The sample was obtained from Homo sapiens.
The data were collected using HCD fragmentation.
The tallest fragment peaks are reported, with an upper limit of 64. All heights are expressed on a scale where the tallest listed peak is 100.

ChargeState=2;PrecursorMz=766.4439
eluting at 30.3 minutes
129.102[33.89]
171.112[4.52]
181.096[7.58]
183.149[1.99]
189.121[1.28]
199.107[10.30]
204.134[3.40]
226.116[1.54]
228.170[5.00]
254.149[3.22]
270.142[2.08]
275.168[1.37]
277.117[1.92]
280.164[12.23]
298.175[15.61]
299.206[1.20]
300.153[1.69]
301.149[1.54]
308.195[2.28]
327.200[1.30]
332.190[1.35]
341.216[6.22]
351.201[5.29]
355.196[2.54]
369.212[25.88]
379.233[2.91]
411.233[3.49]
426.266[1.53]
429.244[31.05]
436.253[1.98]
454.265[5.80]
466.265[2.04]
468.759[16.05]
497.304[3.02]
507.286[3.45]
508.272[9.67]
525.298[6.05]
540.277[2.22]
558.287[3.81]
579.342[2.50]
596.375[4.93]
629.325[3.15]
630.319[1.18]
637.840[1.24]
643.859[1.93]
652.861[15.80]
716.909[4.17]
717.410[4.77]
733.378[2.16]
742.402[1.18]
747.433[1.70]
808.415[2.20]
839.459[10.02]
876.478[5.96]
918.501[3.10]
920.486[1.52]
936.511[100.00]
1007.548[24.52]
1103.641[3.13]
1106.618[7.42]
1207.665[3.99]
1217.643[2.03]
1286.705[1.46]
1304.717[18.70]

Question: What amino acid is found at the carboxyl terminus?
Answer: That is lysine (K).

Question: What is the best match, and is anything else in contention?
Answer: VKPTVAPPLAEPGAGK (99%)

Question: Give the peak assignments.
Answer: {"y2": 204.134, "y3": 275.168, "y4": 332.190, "y5": 429.244, "y6": 558.287, "y7": 629.325, "y8": 742.402, "y9": 839.459, "y10": 936.511, "y10 2+": 468.759, "y11": 1007.548, "y12": 1106.618, "y13": 1207.665, "y14": 1304.717, "y14 2+": 652.861, "y15 2+": 716.909, "b2": 228.170, "b4": 426.266, "b6": 596.375, "b11": 1103.641, "y1-H2O": 129.102, "y6-H2O": 540.277, "y10-H2O": 918.501, "y14-H2O": 1286.705, "y14-H2O 2+": 643.859, "b3-NH3": 308.195, "int VA": 171.112, "int PT-H2O": 181.096, "int PT": 199.107, "int PGA": 226.116, "int PTV-H2O": 280.164, "int PTV": 298.175, "int KPT": 327.200, "int PTVA": 369.212, "int APPL": 379.233, "int PTVAP": 466.265, "int PPLAE": 508.272, "y15 2+ 13C": 717.410}

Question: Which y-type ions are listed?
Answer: y2, y3, y4, y5, y6, y7, y8, y9, y10, y11, y12, y13, y14 and y15.

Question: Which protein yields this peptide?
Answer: Dihydrolipoyllysine-residue succinyltransferase component of 2-oxoglutarate dehydrogenase complex, mitochondrial (DLST, P36957), residues 202 to 217.

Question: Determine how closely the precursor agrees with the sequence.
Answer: The theoretical m/z is 766.4458, which gives an error of -2.4 ppm.